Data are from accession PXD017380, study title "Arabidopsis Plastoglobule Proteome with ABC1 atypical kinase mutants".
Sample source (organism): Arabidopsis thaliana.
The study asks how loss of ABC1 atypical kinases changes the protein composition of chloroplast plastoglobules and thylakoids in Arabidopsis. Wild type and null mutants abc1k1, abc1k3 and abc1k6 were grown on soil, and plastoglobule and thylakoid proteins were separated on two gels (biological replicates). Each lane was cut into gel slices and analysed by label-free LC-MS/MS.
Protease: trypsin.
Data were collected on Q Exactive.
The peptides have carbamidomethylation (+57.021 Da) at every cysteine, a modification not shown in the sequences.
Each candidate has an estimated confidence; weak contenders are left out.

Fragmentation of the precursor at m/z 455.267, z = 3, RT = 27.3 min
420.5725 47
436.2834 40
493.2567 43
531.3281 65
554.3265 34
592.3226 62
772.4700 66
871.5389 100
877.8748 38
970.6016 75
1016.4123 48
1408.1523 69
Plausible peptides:
1. NAAHVVLQDLKR (high, 90%)
Modified residues: none; Calculated monoisotopic mass: 1362.7732 Da; Bond coverage: 4 of 11; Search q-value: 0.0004; Order not shown by the fragments: N1-H4, L7-Q8, D9-R12
Assignments: y(7) 871.5389, y(8) 970.6016, y(6) 772.4700, y(4) 531.3281, b(6) 592.3226, b(5) 493.2567